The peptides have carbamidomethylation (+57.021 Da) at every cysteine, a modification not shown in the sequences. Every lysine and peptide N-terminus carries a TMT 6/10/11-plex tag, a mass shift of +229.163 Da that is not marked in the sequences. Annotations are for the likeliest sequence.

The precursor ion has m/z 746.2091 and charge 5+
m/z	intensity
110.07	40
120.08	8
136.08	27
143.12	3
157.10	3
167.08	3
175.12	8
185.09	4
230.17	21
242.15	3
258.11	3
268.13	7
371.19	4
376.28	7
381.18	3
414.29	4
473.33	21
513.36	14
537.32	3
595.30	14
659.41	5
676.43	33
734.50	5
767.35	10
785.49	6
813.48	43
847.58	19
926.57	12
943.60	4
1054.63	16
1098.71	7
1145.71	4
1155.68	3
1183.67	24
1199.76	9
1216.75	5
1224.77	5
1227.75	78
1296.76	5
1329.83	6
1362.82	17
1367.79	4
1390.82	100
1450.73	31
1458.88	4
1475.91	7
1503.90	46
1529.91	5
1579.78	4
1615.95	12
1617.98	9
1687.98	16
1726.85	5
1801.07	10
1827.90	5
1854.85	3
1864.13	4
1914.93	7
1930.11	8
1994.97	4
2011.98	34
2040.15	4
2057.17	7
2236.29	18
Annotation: y1 = 175.12; y4 = 595.30; y6 = 767.35; y10 = 1450.73; y11 = 1579.78; y12 = 1726.85; y13 = 1827.90; y14 = 1914.93; y15 = 2011.98; b2 = 734.50; b3 = 847.58; b6 = 1098.71; b7 = 1227.75; b8 = 1390.82; b9 = 1503.90; y15-NH3 = 1994.97; a7 = 1199.76; a8 = 1362.82; a9 = 1475.91; int. PS-CO = 157.10; int. PS-H2O = 167.08; int. PS = 185.09; int. PPGE = 381.18; imm. F = 120.08; imm. Y = 136.08; cleaved tag = 230.17
Hits:
1. FKLPPGEYILVPSTFEPNKDGDFCIR 99%
Mods: only the fixed ones
Error: -0.2 ppm
Intensity explained: 55%
Protein's organism: Homo sapiens
Observed mass: 3726.009 Da
Order not fixed by the main ion series: F1-K2, P4-G6, L10-V11, P17-D20, G21-D22, F23-I25

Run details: Sample source (organism): Homo sapiens. Conditions of this sample: strain: iPSC line with NKX2-1 GFP and SFTPC tdTomato reporters; material: iPSC-derived alveolar epithelial type 2 cells; genotype: doxycycline-inducible KRAS G12D in AAVS1; extract: whole proteome; tmt mix: doxycycline vs vehicle. Protease used: trypsin. Instrument = Q Exactive HF-X. Peaks come from MaxQuant's processed lists, in which most multiply charged fragments are given as 1+.